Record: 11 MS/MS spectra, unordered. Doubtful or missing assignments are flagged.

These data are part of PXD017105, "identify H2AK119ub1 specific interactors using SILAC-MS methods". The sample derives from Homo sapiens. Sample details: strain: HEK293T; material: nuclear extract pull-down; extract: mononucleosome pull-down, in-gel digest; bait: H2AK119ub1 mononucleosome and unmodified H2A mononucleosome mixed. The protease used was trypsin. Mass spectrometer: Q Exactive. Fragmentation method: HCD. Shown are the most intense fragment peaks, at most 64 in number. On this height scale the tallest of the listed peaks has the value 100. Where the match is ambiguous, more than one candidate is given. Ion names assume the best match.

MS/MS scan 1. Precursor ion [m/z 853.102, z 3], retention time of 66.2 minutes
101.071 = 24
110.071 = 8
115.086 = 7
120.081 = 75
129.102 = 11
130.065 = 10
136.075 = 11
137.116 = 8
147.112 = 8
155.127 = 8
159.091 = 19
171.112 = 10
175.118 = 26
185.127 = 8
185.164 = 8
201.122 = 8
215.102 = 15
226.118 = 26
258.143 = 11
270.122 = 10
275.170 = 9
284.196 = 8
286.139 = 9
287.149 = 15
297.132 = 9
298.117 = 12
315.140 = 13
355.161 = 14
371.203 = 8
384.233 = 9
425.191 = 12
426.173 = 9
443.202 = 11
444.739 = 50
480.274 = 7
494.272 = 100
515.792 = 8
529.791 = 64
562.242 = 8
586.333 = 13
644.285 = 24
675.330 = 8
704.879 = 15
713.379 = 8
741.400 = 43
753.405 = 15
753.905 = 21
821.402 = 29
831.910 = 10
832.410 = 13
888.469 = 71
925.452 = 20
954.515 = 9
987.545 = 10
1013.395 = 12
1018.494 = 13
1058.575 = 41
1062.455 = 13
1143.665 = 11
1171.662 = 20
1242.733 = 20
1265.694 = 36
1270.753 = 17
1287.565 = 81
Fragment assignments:
147.112	y1
275.170	y2
562.242	y4
675.330	y5
1062.455	y8
1287.565	y10
644.285	y10++
384.233	b3
741.400	b6
371.203	b6++
888.469	b7
444.739	b7++
987.545	b8
494.272	b8++
1058.575	b9
529.791	b9++
1171.662	b10
586.333	b10++
129.102	y1-H2O
258.143	y2-NH3
1143.665	a10
171.112	int. VA
185.127	int. AL
226.118	int. PQ
284.196	int. VAL
286.139	int. LD[Carbamidomethyl]
355.161	int. PQE
101.071	immonium Q
120.081	immonium F
136.075	immonium Y
Putative IDs:
1. RNIPPYFVALVPQEEELD[Carbamidomethyl]DQK [0.35]
2. RNIPPYFVALVPQEEELDD[Carbamidomethyl]QK [0.35]

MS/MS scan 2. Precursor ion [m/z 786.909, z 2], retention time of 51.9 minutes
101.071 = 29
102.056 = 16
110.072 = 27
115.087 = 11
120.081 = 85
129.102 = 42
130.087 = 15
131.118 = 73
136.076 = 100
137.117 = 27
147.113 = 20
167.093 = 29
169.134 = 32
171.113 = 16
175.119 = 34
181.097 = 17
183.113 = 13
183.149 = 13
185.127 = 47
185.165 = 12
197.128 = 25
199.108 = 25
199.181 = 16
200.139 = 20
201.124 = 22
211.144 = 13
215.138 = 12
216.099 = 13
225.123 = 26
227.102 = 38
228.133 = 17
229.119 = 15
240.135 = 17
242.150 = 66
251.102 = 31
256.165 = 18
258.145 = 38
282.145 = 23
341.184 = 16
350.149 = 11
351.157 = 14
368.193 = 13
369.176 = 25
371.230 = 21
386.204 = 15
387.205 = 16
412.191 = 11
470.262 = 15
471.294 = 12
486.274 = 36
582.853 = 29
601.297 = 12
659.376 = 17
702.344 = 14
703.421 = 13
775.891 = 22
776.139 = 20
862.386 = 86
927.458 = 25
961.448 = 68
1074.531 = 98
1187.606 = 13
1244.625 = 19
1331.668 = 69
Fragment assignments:
185.127	y1
256.165	y2
387.205	y3
486.274	y4
601.297	y5
702.344	y6
862.386	y7
961.448	y8
1074.531	y9
1187.606	y10
1244.625	y11
1331.668	y12
242.150	b2
386.204	b4
225.123	b2-NH3
368.193	b4-H2O
369.176	b4-NH3
240.135	int. SGI-H2O
258.145	int. SGI
371.230	int. SGIL
101.071	immonium Q
Putative IDs:
1. LQSGILVC[Carbamidomethyl]TDVMAR[Label:13C(6)15N(4)] [0.99]
Elemental formula: C59[13C]6H115N15[15N]4O21S2
Monoisotopic mass: 1571.8039 Da
Explained intensity: 41%
Cleavages seen: 12 of 13
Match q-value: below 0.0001
Order taken from the database: L1-Q2

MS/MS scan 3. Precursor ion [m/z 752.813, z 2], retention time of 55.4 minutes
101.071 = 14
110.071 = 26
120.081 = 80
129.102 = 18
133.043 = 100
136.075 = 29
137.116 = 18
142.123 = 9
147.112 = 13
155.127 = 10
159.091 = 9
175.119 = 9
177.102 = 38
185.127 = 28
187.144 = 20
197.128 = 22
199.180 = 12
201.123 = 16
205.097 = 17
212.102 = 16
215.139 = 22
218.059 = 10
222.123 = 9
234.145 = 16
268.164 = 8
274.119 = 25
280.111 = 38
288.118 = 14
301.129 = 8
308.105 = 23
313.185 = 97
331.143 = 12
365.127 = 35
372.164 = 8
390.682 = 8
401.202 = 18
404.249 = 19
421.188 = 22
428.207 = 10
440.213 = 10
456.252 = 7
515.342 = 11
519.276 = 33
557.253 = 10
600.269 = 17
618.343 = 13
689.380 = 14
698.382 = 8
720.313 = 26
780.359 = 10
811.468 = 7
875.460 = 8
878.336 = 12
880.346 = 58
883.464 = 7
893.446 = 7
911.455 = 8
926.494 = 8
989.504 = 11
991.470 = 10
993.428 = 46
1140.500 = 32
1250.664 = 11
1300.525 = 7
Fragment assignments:
185.127	y1
313.185	y2
428.207	y3
557.253	y4
720.313	y5
880.346	y6
993.428	y7
1140.500	y8
1300.525	y9
205.097	b2
365.127	b3
177.102	a2
421.188	int. C[Carbamidomethyl]FL
101.071	immonium Q
120.081	immonium F
133.043	immonium C(cam)
136.075	immonium Y
Putative IDs:
1. GFC[Carbamidomethyl]FLC[Carbamidomethyl]YEDQR[Label:13C(6)15N(4)] [0.99]
Elemental formula: C59[13C]6H91N13[15N]4O20S2
Monoisotopic mass: 1503.6150 Da
Explained intensity: 50%
Cleavages seen: 9 of 10
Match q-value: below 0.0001
Order taken from the database: G1-F2

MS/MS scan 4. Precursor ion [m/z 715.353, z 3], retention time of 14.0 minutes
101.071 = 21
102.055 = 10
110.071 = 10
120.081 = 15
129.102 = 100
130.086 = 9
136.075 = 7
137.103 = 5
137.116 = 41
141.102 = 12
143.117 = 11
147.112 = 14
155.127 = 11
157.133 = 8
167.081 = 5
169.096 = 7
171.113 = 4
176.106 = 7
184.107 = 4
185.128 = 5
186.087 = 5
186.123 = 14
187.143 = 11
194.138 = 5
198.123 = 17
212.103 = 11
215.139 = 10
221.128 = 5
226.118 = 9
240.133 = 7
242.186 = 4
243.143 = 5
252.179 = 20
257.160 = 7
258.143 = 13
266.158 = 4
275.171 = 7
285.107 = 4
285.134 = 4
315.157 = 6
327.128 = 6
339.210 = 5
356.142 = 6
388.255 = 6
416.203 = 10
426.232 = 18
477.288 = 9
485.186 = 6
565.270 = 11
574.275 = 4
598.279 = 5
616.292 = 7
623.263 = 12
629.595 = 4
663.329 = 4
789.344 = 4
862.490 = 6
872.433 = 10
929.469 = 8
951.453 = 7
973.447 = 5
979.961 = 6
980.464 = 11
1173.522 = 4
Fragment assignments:
147.112	y1
275.171	y2
388.255	y3
872.433	y7
1173.522	y9
951.453	y17++
979.961	y18++
186.123	b2
243.143	b3
129.102	y1-H2O
130.086	y1-NH3
257.160	y2-H2O
258.143	y2-NH3
315.157	y5-NH3++
169.096	b2-NH3
226.118	b3-NH3
426.232	b5-NH3
356.142	int. EPE
485.186	int. EPEE
101.071	immonium Q
102.055	immonium E
980.464	y18++ 13C
Putative IDs:
1. GKGSLGSQGAKD[Carbamidomethyl]EPEEELQK [0.15]
2. GKGSLGSQGAKDE[Carbamidomethyl]PEEELQK [0.15]

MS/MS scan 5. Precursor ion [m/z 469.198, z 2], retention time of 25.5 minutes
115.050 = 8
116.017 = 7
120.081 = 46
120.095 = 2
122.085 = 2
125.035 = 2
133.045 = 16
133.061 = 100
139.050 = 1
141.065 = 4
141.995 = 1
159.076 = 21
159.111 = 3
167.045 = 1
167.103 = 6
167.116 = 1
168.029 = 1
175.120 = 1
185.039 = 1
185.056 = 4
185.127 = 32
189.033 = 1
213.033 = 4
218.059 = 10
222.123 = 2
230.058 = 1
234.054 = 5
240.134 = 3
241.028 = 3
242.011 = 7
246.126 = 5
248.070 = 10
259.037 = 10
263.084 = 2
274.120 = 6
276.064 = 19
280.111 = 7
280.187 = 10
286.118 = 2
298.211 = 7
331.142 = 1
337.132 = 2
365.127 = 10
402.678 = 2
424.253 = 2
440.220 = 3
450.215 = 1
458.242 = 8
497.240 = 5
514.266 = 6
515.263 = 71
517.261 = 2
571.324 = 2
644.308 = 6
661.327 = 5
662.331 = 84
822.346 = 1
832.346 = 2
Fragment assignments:
185.127	y1
298.211	y2
458.242	y3
515.263	y4
662.331	y5
276.064	b2
167.116	y1-H2O
248.070	a2
218.059	int. GC[Carbamidomethyl]
246.126	int. C[Carbamidomethyl]L-CO
274.120	int. C[Carbamidomethyl]L
331.142	int. GC[Carbamidomethyl]L
365.127	int. C[Carbamidomethyl]FG
120.081	immonium F
133.045	immonium C(cam)
Putative IDs:
1. DC[Carbamidomethyl]FGC[Carbamidomethyl]LR[Label:13C(6)15N(4)] [0.99]
Elemental formula: C31[13C]6H58N8[15N]4O12S2
Monoisotopic mass: 936.3821 Da
Explained intensity: 55%
Cleavages seen: 5 of 6
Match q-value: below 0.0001
Order taken from the database: D1-C2

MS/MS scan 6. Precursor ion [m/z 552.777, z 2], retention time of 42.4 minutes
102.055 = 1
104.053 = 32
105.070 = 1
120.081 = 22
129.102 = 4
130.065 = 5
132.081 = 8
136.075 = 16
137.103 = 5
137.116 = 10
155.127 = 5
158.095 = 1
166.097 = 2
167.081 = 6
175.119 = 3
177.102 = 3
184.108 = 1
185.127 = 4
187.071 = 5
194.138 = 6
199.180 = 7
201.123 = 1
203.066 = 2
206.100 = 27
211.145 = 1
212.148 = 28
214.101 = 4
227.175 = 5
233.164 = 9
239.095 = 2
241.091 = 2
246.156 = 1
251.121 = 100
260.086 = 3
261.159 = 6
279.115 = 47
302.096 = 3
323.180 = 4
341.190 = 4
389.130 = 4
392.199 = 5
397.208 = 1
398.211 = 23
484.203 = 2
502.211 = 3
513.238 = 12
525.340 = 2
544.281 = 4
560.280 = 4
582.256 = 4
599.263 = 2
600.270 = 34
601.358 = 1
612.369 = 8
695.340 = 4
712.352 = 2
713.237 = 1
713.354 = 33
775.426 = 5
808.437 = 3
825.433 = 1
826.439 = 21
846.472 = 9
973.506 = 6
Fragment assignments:
155.127	y1
212.148	y2
341.190	y3
398.211	y4
513.238	y5
600.270	y6
713.354	y7
826.439	y8
973.506	y9
279.115	b2
392.199	b3
137.116	y1-H2O
194.138	y2-H2O
323.180	y3-H2O
582.256	y6-H2O
695.340	y7-H2O
251.121	a2
187.071	int. GE
199.180	int. IL-CO
201.123	int. LS
203.066	int. SD
227.175	int. IL
233.164	int. FI-CO
260.086	int. SDG
261.159	int. FI
302.096	int. DGE
389.130	int. SDGE
102.055	immonium E
104.053	immonium M
120.081	immonium F
Putative IDs:
1. MFILSDGEGK[Label:13C(6)15N(2)] [0.99]
Elemental formula: C42[13C]6H77N9[15N]2O16S
Monoisotopic mass: 1103.5412 Da
Explained intensity: 76%
Cleavages seen: 9 of 9
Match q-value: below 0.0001
Order taken from the database: none

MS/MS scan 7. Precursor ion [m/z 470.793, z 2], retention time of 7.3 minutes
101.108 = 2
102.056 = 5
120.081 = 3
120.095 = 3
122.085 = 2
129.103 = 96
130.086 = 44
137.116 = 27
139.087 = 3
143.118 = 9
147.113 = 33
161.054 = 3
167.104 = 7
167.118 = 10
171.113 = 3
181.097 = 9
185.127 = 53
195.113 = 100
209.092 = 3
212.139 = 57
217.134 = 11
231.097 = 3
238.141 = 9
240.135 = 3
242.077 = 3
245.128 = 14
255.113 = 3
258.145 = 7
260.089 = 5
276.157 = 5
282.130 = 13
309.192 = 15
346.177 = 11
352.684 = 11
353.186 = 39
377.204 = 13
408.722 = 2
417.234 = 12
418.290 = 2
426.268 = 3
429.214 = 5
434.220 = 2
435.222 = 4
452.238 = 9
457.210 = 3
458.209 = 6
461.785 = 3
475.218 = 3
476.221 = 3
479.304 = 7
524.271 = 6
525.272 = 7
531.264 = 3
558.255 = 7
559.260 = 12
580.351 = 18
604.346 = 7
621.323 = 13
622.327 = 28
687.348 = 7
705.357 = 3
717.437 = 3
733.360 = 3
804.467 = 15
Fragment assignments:
185.127	y1
418.290	y3
717.437	y6
804.467	y7
167.118	y1-H2O
461.785	prec-H2O++
102.056	immonium E
Putative IDs:
1. K[Label:13C(6)15N(2)]SLGEK[Label:13C(6)15N(2)]PR[Label:13C(6)15N(4)] [0.65]

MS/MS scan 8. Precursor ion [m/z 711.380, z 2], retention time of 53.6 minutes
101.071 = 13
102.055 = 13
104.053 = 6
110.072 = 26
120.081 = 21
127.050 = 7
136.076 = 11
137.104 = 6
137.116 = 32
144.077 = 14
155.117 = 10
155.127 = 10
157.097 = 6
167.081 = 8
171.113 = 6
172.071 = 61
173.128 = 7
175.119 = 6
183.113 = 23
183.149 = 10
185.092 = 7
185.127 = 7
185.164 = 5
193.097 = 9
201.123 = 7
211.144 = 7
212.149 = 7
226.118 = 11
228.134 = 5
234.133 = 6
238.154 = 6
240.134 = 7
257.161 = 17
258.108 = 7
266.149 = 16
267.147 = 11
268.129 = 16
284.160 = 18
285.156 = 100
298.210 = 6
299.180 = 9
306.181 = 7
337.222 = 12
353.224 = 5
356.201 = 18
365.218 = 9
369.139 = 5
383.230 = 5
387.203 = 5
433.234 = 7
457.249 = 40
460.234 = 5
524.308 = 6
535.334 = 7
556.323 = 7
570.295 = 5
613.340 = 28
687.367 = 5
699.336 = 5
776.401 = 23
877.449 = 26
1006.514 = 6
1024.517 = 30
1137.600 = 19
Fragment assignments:
155.127	y1
212.149	y2
299.180	y3
356.201	y4
457.249	y5
556.323	y6
613.340	y7
776.401	y8
877.449	y9
1024.517	y10
1137.600	y11
172.071	b2
285.156	b3
137.116	y1-H2O
1006.514	y10-H2O
267.147	b3-H2O
268.129	b3-NH3
144.077	a2
257.161	a3
157.097	int. GV
171.113	int. GL
173.128	int. VT-CO
183.113	int. VT-H2O
201.123	int. VT
120.081	immonium F
136.076	immonium Y
Putative IDs:
1. NGLLFTYGVTGSGK[Label:13C(6)15N(2)] [0.99]
Elemental formula: C58[13C]6H100N14[15N]2O20
Monoisotopic mass: 1420.7442 Da
Explained intensity: 64%
Cleavages seen: 12 of 13
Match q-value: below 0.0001
Order taken from the database: N1-G2

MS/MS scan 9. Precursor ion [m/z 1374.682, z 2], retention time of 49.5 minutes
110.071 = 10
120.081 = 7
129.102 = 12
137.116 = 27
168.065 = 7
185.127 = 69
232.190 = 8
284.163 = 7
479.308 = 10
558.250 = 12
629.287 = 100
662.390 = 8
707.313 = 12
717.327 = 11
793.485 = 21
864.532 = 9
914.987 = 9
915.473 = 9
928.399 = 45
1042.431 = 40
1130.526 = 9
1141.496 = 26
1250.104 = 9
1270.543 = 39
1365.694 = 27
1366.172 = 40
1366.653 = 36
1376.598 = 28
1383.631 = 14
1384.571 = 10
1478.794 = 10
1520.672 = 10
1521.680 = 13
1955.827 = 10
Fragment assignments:
185.127	y1
558.250	y5
629.287	y6
928.399	y9
1042.431	y10
1141.496	y11
1270.543	y12
1383.631	y13
1520.672	y14
1250.104	y23++
793.485	b7
864.532	b8
1478.794	b13
232.190	b2-H2O
662.390	b6-H2O
1365.694	prec-H2O++
1366.172	prec-NH3++
110.071	immonium H
1521.680	y14 13C
Putative IDs:
1. K[Label:13C(6)15N(2)]IEISTIASNYHLEVNPSDAGNSDR[Label:13C(6)15N(4)] [0.99]
Elemental formula: C103[13C]12H184N28[15N]6O43
Monoisotopic mass: 2747.3481 Da
Explained intensity: 72%
Cleavages seen: 12 of 24
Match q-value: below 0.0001
Order taken from the database: K1-I2, E3-I7, S9-Y11, P17-D19, G21-D24

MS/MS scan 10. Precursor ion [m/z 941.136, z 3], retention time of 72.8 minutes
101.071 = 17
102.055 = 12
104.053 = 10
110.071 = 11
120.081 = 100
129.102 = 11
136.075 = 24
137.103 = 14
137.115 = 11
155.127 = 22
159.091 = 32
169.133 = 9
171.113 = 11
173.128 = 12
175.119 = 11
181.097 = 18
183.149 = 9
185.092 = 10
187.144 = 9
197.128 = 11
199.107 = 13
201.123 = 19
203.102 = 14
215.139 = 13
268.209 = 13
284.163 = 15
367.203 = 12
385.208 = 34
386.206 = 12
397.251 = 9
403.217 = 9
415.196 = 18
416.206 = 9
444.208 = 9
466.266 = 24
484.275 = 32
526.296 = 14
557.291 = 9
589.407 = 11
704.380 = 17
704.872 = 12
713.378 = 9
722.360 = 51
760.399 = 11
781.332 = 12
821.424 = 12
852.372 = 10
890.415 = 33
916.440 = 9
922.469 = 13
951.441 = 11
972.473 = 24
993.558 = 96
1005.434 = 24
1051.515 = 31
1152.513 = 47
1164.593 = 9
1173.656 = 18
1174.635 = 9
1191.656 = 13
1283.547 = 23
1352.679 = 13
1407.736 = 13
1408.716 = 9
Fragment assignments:
155.127	y1
268.209	y2
397.251	y3
526.296	y4
890.415	y7
1005.434	y8
1152.513	y9
1283.547	y10
589.407	b5
993.558	b9
1191.656	b11
713.378	b13++
137.115	y1-H2O
1173.656	b11-H2O
1174.635	b11-NH3
1407.736	b13-H2O
1408.716	b13-NH3
704.380	b13-H2O++
704.872	b13-NH3++
169.133	int. PV-CO
171.113	int. PT-CO
173.128	int. SL-CO
181.097	int. PT-H2O
185.092	int. TT-H2O
187.144	int. LT-CO
197.128	int. PV
199.107	int. PT
201.123	int. SL
203.102	int. TT
215.139	int. LT
403.217	int. LTTS
102.055	immonium E
104.053	immonium M
120.081	immonium F
Putative IDs:
1. R[Label:13C(6)15N(4)]PVILTTSDPTFSLMFDGC[Carbamidomethyl]FEEIK[Label:13C(6)15N(2)] [0.99]
Elemental formula: C114[13C]12H195N23[15N]6O39S2
Monoisotopic mass: 2820.3833 Da
Explained intensity: 57%
Cleavages seen: 12 of 23
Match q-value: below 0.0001
Order taken from the database: R1-L5, T6-D9, P10-T11, F12-S13, G18-F20

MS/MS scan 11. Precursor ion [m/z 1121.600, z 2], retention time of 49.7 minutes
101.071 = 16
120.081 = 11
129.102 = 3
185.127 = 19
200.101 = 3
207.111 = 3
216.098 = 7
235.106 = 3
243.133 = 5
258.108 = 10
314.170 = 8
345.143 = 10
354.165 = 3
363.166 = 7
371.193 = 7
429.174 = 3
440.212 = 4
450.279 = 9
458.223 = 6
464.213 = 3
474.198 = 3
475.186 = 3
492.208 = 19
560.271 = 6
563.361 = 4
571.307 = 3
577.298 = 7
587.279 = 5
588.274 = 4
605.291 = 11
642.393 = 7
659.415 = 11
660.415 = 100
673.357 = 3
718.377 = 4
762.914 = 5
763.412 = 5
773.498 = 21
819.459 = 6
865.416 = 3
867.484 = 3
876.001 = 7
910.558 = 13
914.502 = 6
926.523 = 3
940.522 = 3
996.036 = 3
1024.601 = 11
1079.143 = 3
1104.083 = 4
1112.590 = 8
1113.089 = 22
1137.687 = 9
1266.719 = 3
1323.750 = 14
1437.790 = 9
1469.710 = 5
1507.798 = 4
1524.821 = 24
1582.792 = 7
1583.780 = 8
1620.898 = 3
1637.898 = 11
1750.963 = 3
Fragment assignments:
185.127	y1
314.170	y2
450.279	y3
563.361	y4
660.415	y5
773.498	y6
910.558	y7
1024.601	y8
1137.687	y9
1266.719	y10
1323.750	y11
1437.790	y12
1524.821	y13
762.914	y13++
1637.898	y14
819.459	y14++
876.001	y15++
940.522	y16++
235.106	b2
363.166	b3
492.208	b4
605.291	b5
718.377	b6
1469.710	b13
1582.792	b14
1507.798	y13-NH3
1620.898	y14-NH3
867.484	y15-NH3++
996.036	y17-NH3++
474.198	b4-H2O
475.186	b4-NH3
587.279	b5-H2O
207.111	a2
464.213	a4
577.298	a5
1112.590	prec-H2O++
1113.089	prec-NH3++
216.098	int. SQ
243.133	int. EL
258.108	int. QE
371.193	int. QEL
458.223	int. SQEL
101.071	immonium Q
120.081	immonium F
763.412	y13++ 13C
Putative IDs:
1. FSQELLSNGELNHLPLK[Label:13C(6)15N(2)]ER[Label:13C(6)15N(4)] [0.99]
Elemental formula: C86[13C]12H158N22[15N]6O31
Monoisotopic mass: 2241.1872 Da
Explained intensity: 84%
Cleavages seen: 17 of 18
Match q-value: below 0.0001
Order taken from the database: F1-S2